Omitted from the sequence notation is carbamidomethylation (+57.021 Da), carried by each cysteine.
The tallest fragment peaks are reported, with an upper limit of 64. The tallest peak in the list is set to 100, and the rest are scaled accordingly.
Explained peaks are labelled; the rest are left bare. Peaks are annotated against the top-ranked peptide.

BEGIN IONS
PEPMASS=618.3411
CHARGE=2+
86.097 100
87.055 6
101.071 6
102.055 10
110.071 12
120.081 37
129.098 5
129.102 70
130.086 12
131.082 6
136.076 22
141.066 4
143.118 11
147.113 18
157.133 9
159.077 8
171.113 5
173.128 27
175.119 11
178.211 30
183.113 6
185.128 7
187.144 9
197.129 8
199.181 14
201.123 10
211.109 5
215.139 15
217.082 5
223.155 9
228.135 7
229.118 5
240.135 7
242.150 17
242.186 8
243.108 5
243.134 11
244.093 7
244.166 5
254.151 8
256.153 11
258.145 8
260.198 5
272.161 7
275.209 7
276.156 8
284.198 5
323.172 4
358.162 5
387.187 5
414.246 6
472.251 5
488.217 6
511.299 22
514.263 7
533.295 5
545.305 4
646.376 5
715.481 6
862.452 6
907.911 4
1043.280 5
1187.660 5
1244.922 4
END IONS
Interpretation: unknown

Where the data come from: The sample was taken from Borreliella burgdorferi. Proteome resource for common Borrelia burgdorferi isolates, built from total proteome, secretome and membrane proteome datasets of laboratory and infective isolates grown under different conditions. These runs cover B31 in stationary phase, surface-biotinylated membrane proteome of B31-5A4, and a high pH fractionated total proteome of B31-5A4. Conditions of this sample: run type: fraction series; strain: B31-5A4; extract: total proteome, high pH reversed-phase fractionation; fraction: fraction 14.